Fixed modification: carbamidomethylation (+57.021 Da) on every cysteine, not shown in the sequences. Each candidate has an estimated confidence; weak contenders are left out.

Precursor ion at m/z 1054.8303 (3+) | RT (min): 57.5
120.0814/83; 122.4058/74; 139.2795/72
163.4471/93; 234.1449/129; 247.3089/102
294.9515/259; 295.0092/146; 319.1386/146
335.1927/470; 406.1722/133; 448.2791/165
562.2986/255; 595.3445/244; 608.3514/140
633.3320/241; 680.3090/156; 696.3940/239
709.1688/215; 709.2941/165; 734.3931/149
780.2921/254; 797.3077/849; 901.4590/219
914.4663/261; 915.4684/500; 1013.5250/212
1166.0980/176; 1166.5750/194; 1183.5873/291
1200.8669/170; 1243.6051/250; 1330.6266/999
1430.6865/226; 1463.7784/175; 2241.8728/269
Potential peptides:
1. FGNSEFDPPGPNVATTTVSDDVSMTFITSK picked at isotope +1 (high)
Modifications: none; Elemental formula: C138H209N33O50S; Theoretical neutral mass: 3160.4547 Da; Share of listed intensity explained: 59%; Taxon: Homo sapiens; Neutral mass: 3161.469 Da (M+1 peak)
Annotated peaks:
1330.6266 → y12
797.3077 → b7
915.4684 → y8 M+1
335.1927 → y3
914.4663 → y8
562.2986 → PPGPNV internal
780.2921 → b7-NH3
1243.6051 → y11
595.3445 → y5
696.3940 → y6
1013.5250 → y9
448.2791 → y4
319.1386 → b3
406.1722 → b4
234.1449 → y2
120.0814 → immonium F

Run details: The sample was sourced from Homo sapiens. Digestion protease: trypsin. Fragmentation used: HCD.